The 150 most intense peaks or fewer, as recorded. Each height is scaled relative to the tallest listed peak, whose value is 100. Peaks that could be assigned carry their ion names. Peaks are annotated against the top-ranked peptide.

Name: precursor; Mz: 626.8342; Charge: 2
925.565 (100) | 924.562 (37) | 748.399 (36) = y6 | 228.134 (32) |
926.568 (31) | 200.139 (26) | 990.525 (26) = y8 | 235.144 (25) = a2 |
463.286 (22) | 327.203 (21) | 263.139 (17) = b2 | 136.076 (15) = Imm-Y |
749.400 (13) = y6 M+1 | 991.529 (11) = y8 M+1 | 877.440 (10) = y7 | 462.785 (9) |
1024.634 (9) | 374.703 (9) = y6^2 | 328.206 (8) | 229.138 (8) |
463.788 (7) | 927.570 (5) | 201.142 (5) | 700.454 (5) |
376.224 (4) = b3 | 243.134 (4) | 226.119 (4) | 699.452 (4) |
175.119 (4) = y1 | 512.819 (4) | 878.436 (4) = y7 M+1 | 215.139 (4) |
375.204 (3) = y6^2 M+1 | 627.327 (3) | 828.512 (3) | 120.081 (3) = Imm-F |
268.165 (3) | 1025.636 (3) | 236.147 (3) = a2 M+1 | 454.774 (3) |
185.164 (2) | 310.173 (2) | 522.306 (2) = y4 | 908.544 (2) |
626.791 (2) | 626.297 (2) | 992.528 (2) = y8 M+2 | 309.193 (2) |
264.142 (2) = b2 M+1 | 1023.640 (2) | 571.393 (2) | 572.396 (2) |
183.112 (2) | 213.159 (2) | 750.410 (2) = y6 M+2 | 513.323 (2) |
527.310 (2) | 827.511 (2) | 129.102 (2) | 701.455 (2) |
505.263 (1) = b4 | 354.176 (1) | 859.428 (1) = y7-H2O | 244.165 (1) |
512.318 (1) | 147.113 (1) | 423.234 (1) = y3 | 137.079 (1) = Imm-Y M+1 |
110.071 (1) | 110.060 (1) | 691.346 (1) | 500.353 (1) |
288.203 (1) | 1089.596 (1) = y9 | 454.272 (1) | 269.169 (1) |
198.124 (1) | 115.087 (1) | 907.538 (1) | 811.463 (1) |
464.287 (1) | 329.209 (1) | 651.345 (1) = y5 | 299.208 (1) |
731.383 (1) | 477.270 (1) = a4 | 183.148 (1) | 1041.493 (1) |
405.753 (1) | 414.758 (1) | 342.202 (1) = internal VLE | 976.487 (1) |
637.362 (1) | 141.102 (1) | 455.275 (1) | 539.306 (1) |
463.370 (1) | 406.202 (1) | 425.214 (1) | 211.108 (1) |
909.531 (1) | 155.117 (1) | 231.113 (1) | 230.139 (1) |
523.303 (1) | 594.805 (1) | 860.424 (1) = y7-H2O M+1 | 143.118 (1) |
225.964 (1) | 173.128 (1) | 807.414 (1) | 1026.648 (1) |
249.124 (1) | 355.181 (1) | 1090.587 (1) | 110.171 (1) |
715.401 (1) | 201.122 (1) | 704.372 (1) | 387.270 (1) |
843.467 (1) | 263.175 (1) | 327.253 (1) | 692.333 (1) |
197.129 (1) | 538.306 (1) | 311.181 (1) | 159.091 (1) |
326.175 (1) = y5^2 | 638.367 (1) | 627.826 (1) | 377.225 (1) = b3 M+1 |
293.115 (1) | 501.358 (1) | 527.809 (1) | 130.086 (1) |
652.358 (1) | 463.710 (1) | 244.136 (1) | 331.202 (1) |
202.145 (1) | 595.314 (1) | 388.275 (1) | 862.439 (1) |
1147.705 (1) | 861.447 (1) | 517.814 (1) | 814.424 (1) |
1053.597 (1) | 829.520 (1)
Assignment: YVLEPEVTFR - 99%
Chemical formula: C59H89N13O17
Calculated monoisotopic mass: 1251.6499 Da
Error: +3.1 ppm
Explained intensity: 31%
Backbone bonds with an ion: 8 of 9
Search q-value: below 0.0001
Measured neutral mass: 1251.654 Da
Residues whose order the peaks leave open: T8-F9
Likely also present: NLVPQQALVLR [z=2] - 228.134 (b2) | 288.203 (y2) | 327.203 (b3) | 387.270 (y3) | 500.353 (y4) | 571.393 (y5) | 699.452 (y6) | 827.511 (y7) | 924.562 (y8)

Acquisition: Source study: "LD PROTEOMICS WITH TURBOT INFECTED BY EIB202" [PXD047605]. Sampled organism(s): Scophthalmus maximus. Conditions of this sample: material: liver lipid droplets; time: 48 hours post-injection; treatment: PBS injection (control). Proteolysis was carried out with trypsin. Instrument used: Q Exactive HF. Fragmentation used: HCD.